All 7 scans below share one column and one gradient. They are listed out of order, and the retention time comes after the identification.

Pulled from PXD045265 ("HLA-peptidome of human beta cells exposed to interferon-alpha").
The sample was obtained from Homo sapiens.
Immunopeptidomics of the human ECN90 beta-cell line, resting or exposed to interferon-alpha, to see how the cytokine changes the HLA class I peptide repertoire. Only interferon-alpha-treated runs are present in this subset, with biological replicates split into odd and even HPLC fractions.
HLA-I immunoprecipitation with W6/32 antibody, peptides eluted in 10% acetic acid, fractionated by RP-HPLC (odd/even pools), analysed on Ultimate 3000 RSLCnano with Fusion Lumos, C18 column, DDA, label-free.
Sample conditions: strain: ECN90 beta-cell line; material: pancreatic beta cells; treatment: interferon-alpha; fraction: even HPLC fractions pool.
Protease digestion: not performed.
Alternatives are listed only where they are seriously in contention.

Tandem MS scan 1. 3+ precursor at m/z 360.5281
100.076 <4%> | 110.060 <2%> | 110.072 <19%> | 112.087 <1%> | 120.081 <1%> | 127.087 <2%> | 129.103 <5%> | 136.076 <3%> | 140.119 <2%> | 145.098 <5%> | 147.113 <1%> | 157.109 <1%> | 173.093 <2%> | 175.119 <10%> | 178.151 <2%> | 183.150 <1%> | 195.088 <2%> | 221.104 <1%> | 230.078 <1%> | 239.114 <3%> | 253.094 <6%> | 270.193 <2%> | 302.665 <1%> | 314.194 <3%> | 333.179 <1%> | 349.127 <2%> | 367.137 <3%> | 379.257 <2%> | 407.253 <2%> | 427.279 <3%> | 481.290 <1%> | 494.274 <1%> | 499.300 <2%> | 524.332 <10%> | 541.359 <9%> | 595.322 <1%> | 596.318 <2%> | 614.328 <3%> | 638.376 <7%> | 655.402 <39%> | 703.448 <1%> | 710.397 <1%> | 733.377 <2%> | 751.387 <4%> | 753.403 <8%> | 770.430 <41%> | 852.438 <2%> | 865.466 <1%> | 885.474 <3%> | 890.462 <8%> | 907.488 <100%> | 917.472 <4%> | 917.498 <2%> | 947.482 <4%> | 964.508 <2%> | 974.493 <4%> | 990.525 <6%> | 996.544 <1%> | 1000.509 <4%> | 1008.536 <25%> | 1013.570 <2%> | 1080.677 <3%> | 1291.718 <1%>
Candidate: ATHDNPLRR
Probability: 0.99
Competing matches: none in contention
Peak assignments: y_7+ at 907.488 | y_6+ at 770.430 | y_5+ at 655.402 | y_8+ at 1008.536 | imm. H at 110.072 | y_1+ at 175.119 | y_4-NH3+ at 524.332 | y_4+ at 541.359 | y_7-NH3+ at 890.462 | y_6-NH3+ at 753.403 | y_5-NH3+ at 638.376 | internal-HD at 253.094 | y_8-H2O+ at 990.525 | a_2+ at 145.098 | internal-TH at 239.114 | internal-HDN at 367.137 | y_2-NH3+ at 314.194 | y_3-NH3+ at 427.279 | internal-LR at 270.193 | b_2+ at 173.093 | imm. R-NH3 at 112.087 | y_1-H2O+ at 157.109 | internal-TH-H2O at 221.104 | internal-NPLR at 481.290 | internal-DN at 230.078
RT (min): 24.1

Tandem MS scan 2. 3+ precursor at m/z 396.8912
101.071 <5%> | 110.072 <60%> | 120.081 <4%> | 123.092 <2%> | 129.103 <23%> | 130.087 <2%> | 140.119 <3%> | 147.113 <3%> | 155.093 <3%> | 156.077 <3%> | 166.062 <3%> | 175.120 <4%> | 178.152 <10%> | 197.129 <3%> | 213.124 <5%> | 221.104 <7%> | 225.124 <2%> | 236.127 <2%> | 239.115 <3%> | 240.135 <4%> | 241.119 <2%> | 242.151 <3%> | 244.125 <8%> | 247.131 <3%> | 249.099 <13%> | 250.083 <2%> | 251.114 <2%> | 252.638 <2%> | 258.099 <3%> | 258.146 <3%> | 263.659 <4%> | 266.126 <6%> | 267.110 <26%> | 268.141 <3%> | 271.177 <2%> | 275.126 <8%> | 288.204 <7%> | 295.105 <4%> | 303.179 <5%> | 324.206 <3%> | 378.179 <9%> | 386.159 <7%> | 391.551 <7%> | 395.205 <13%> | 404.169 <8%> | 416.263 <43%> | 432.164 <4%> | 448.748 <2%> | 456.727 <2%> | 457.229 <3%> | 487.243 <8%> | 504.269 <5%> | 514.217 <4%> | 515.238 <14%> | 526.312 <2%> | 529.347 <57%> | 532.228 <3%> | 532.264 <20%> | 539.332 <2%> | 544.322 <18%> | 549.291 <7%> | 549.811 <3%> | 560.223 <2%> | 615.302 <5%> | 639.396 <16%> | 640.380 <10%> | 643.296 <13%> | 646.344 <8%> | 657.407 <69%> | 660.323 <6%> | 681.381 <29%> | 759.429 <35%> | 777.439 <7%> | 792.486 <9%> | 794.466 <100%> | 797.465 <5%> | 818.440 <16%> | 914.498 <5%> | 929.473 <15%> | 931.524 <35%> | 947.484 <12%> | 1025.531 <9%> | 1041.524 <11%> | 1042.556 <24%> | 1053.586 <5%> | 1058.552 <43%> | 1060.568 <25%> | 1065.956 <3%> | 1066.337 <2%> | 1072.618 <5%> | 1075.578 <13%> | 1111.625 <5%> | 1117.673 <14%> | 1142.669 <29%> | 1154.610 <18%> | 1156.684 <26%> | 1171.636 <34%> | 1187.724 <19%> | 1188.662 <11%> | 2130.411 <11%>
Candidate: KEHHQLQRI
Probability: 0.99
Competing matches: none in contention
Peak assignments: y_6+ at 794.466 | y_5+ at 657.407 | imm. H at 110.072 | y_4+ at 529.347 | y_3+ at 416.263 | y_7+ at 931.524 | internal-EH at 267.110 | y_8+ at 1060.568 | y_8-H2O+ at 1042.556 | b_4+ at 532.264 | b_4-NH3+ at 515.238 | b_3+ at 395.205 | b_5-NH3+ at 643.296 | internal-EH-H2O at 249.099 | parent+ at 1188.662 | y_5-NH3+ at 640.380 | b_3-NH3+ at 378.179 | internal-EHH at 404.169 | internal-HH at 275.126 | y_2+ at 288.204 | y_6-NH3+ at 777.439 | internal-EHH-H2O at 386.159 | internal-HQ at 266.126 | b_5+ at 660.323 | imm. Q at 101.071 | a_4+ at 504.269 | y_7-NH3+ at 914.498 | b_2-H2O+ at 240.135 | internal-EH-CO at 239.115 | internal-EHHQ at 532.228 | b_2+ at 258.146 | internal-QL at 242.151 | internal-HH-CO at 247.131 | b_2-NH3+ at 241.119 | y_2-NH3+ at 271.177 | internal-QLQR at 526.312
RT (min): 23.9

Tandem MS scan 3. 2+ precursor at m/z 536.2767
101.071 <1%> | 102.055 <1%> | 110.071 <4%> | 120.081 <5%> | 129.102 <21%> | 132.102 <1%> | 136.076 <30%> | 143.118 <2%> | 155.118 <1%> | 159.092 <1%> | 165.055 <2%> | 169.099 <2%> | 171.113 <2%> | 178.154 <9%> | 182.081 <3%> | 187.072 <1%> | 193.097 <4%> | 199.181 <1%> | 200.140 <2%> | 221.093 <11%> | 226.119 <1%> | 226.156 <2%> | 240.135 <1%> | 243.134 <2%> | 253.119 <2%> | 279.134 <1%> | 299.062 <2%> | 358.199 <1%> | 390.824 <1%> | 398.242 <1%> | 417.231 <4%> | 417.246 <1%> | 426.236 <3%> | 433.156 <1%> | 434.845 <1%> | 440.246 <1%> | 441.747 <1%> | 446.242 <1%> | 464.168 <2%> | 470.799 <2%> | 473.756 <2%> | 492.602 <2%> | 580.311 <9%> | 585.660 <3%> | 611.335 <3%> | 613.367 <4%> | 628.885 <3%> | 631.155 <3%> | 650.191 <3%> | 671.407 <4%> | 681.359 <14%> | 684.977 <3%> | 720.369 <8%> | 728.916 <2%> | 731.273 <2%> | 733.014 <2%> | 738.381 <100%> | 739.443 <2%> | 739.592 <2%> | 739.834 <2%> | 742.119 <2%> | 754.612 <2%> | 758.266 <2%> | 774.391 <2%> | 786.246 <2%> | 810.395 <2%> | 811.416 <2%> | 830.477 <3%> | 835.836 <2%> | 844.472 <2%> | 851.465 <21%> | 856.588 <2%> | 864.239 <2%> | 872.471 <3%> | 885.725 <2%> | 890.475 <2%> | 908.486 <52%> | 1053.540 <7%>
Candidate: YGIGTYREI
Probability: 0.99
Competing matches: none in contention
Peak assignments: y_6+ at 738.381 | y_8+ at 908.486 | imm. Y at 136.076 | y_7+ at 851.465 | y_5+ at 681.359 | b_2+ at 221.093 | y_4+ at 580.311 | y_6-H2O+ at 720.369 | y_7-H2O++ at 417.231 | a_2+ at 193.097 | y_7++ at 426.236 | internal-GI-CO at 143.118 | y_8-H2O+ at 890.475 | b_7+ at 811.416 | y_2-H2O+ at 243.134 | internal-GI at 171.113 | y_1+ at 132.102 | imm. E at 102.055 | y_3+ at 417.246
RT (min): 53.0

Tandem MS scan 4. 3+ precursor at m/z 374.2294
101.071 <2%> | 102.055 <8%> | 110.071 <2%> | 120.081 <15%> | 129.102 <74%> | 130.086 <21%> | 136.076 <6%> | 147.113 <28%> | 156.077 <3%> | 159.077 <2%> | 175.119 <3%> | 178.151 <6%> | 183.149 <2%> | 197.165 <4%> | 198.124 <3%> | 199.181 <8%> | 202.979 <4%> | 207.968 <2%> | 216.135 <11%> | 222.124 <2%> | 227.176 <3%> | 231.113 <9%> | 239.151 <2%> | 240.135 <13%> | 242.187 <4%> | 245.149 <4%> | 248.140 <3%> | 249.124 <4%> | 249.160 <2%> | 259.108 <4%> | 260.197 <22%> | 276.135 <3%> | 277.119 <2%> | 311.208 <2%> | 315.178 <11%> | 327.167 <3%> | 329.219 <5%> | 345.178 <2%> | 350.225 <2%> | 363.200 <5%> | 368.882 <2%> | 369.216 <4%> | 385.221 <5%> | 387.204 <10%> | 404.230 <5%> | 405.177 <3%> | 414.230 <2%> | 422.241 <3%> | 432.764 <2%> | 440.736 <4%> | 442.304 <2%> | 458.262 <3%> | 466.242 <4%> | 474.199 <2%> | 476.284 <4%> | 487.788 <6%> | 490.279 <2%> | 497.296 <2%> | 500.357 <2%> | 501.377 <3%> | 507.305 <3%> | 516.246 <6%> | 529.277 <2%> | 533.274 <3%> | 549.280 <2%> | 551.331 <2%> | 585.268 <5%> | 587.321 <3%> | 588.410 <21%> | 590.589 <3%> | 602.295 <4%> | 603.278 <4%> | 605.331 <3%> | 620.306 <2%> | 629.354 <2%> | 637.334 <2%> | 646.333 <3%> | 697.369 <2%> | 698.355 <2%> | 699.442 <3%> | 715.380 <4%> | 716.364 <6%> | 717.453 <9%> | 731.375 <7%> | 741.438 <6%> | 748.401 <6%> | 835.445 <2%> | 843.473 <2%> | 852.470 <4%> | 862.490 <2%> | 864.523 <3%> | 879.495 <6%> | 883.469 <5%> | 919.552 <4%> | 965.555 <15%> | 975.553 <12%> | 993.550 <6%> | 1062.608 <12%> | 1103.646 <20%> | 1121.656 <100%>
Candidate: KQFESKIIK
Probability: 0.99
Competing matches: none in contention
Peak assignments: y_1-H2O+ at 129.102 | y_1+ at 147.113 | y_2+ at 260.197 | y_1-NH3+ at 130.086 | y_5+ at 588.410 | b_2-H2O++ at 120.081 | b_2-NH3+ at 240.135 | y_8-NH3+ at 975.553 | b_3-NH3+ at 387.204 | y_6+ at 717.453 | imm. E at 102.055 | b_6-NH3+ at 731.375 | b_4-NH3+ at 516.246 | b_8++ at 487.788 | b_6+ at 748.401 | b_3+ at 404.230 | internal-SKI at 329.219 | y_2-H2O+ at 242.187 | b_5-NH3+ at 603.278 | b_5-H2O+ at 602.295 | b_7-H2O++ at 422.241 | internal-QFE at 405.177 | y_4+ at 501.377 | internal-ESKI at 458.262 | y_6-H2O+ at 699.442 | y_7+ at 864.523 | b_4+ at 533.274 | internal-ESK-H2O at 327.167 | b_2-H2O+ at 239.151 | b_5+ at 620.306 | internal-SKII at 442.304 | y_6-H2O++ at 350.225 | y_7++ at 432.764 | internal-SKI-H2O at 311.208 | internal-ESK at 345.178 | imm. Q at 101.071 | b_7-H2O+ at 843.473
RT (min): 28.6

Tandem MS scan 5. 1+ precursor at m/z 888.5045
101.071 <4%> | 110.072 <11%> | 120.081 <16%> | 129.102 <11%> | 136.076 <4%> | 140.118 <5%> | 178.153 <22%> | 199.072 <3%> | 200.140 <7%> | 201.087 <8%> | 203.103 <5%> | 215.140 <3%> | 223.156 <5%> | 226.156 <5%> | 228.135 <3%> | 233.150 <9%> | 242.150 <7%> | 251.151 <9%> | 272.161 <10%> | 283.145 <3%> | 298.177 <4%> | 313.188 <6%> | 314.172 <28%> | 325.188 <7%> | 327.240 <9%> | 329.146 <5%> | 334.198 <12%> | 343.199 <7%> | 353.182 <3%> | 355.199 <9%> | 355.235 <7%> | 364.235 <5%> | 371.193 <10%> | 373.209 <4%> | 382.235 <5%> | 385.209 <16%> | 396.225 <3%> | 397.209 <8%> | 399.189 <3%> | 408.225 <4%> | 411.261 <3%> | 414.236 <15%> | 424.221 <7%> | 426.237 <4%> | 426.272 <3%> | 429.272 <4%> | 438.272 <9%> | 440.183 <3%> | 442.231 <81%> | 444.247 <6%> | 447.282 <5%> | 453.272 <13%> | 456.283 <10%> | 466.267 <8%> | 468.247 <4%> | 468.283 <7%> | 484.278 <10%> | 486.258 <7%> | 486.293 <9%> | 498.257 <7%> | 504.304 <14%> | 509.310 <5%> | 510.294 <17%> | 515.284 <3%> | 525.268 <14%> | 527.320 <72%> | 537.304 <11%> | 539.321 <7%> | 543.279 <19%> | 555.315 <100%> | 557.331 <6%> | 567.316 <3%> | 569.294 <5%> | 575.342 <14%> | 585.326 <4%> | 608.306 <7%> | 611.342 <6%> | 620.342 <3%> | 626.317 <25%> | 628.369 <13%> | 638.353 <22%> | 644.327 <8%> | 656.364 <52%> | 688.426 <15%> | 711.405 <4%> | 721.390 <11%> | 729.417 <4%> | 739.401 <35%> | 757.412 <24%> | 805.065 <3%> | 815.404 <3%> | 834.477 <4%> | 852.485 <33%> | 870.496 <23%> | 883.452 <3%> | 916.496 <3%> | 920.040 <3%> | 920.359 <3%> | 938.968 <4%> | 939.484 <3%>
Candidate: AELAGITTL
Probability: 0.99
Competing matches: none in contention
Peak assignments: b_6+ at 555.315 | b_5+ at 442.231 | a_6+ at 527.320 | b_7+ at 656.364 | b_8-H2O+ at 739.401 | b_3+ at 314.172 | b_8+ at 757.412 | parent-H2O+ at 870.496 | b_7-H2O+ at 638.353 | b_4+ at 385.209 | y_7+ at 688.426 | a_5+ at 414.236 | y_6+ at 575.342 | y_5+ at 504.304 | a_7+ at 628.369 | y_3+ at 334.198 | b_6-H2O+ at 537.304 | internal-GIT at 272.161 | internal-ELAG at 371.193 | y_2+ at 233.150 | y_5-H2O+ at 486.293 | b_2+ at 201.087 | internal-AGIT at 343.199 | internal-LAG at 242.150 | b_5-H2O+ at 424.221 | internal-LAGI at 355.235 | y_6-H2O+ at 557.331 | y_4+ at 447.282 | internal-TT at 203.103 | a_8+ at 729.417 | internal-GITT at 373.209 | y_4-H2O+ at 429.272 | y_2-H2O+ at 215.140
RT (min): 75.7

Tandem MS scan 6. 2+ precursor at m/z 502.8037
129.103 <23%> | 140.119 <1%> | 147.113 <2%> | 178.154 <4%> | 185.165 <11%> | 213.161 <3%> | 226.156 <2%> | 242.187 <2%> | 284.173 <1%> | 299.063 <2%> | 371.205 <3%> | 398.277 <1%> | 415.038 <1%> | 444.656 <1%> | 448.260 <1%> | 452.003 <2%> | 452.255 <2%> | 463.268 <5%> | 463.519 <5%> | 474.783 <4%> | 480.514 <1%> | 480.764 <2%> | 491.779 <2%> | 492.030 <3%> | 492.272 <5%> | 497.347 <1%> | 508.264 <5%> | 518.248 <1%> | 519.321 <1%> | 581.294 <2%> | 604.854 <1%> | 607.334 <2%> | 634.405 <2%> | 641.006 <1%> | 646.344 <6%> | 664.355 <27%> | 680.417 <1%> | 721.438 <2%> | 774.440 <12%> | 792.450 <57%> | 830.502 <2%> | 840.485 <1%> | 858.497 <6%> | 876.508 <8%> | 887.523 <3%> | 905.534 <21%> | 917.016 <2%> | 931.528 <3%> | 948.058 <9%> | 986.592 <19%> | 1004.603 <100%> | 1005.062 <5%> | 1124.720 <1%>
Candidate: VLKGVHSHK
Probability: 0.99
Competing matches: none in contention
Peak assignments: parent+ at 1004.603 | y_7+ at 792.450 | y_6+ at 664.355 | y_1-H2O+ at 129.103 | y_8+ at 905.534 | y_7-H2O+ at 774.440 | a_2+ at 185.165 | y_6-H2O+ at 646.344 | b_8+ at 858.497 | y_4+ at 508.264 | y_8-H2O+ at 887.523 | b_2+ at 213.161 | y_3+ at 371.205 | y_1+ at 147.113 | a_8+ at 830.502 | b_6+ at 634.405 | y_5+ at 607.334 | internal-LK at 242.187 | b_7+ at 721.438 | y_2+ at 284.173 | b_4+ at 398.277 | b_8-H2O+ at 840.485 | b_5+ at 497.347
RT (min): 20.5

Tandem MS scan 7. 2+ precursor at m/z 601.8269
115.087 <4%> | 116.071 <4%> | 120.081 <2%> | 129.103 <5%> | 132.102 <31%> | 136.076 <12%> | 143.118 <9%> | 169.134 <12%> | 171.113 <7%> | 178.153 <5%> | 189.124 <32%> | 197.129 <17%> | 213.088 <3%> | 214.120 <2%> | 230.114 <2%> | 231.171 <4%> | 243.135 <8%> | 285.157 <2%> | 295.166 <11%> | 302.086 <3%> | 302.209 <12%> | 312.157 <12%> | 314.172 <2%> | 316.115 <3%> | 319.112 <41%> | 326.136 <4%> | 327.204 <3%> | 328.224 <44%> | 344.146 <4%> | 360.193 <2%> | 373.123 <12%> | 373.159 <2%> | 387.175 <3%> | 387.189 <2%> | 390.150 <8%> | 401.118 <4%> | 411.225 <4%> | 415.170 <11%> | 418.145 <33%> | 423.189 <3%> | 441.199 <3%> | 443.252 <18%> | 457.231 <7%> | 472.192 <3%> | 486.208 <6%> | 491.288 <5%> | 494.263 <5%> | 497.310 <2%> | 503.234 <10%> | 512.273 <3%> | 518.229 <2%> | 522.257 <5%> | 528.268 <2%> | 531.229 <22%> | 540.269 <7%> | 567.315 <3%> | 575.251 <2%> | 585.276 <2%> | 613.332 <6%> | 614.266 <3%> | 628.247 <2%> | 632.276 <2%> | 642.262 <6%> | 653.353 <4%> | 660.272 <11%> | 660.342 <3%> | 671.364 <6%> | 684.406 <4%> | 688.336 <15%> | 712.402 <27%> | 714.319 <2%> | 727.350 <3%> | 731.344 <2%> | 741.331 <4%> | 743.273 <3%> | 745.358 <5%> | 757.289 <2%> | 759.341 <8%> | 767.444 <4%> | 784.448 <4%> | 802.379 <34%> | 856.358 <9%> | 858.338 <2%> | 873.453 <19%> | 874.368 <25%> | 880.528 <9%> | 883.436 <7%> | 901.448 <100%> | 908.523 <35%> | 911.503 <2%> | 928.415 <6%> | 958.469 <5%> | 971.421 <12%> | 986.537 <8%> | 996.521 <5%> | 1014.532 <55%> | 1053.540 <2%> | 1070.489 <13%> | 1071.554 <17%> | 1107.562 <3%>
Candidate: KEEMGIGGVLGL
Probability: 0.99
Competing matches: none in contention
Peak assignments: b_9+ at 901.448 | b_10+ at 1014.532 | b_8+ at 802.379 | y_2+ at 189.124 | y_1+ at 132.102 | a_9+ at 873.453 | b_11+ at 1071.554 | b_6+ at 688.336 | y_3+ at 302.209 | a_10+ at 986.537 | b_9-H2O+ at 883.436 | y_2-H2O+ at 171.113 | b_7+ at 745.358 | b_10-H2O+ at 996.521 | a_6+ at 660.342 | internal-IGGV at 327.204 | b_7-H2O+ at 727.350 | internal-GGV at 214.120 | b_5+ at 575.251 | internal-GIGG at 285.157 | b_4+ at 518.229 | b_3+ at 387.189 | b_11-H2O+ at 1053.540
Probable second peptide in the scan: REDIVVPVYL, 2+, precursor 601.84. Ions: y_2+ at 295.166 | y_4+ at 491.288 | b_5+ at 613.332 | b_6+ at 712.402 | b_8+ at 908.523
RT (min): 76.1